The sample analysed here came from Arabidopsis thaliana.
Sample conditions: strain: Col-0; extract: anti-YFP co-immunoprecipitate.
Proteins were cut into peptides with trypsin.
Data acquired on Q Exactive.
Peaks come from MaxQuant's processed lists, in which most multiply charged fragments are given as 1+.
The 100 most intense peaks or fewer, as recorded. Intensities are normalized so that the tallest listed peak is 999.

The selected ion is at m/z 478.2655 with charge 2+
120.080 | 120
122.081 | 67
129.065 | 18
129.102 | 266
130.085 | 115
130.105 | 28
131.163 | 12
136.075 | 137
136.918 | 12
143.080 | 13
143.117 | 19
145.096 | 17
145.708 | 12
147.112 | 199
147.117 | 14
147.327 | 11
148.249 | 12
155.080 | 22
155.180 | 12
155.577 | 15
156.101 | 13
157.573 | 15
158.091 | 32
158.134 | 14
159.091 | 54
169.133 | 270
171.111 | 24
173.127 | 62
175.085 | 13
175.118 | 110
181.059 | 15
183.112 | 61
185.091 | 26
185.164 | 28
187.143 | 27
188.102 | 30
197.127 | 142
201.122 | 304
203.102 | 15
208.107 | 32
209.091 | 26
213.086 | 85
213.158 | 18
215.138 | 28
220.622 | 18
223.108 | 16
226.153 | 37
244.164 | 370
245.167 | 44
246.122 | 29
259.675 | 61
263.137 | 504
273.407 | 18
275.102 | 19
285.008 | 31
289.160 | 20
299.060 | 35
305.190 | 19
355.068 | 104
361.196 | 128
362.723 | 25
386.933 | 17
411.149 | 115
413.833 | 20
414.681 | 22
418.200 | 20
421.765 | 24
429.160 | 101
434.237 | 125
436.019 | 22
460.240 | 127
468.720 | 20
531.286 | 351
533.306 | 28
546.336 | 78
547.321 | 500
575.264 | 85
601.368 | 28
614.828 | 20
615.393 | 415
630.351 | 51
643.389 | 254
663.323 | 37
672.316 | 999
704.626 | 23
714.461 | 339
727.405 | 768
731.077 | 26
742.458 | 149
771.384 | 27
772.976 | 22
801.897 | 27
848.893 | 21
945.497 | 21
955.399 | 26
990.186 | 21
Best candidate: EVPVIENR 0.99
Mods: none
Theoretical neutral mass: 954.5134 Da
Error: +3.1 ppm
Intensity explained: 18%
Precursor neutral mass: 954.516 Da
Order not shown by the fragments: E1-V2
Fragment assignments: 158.091 y1-17; 175.118 y1; 201.122 a2; 289.160 y2; 418.200 y3; 531.286 y4; 630.351 y5; 727.405 y6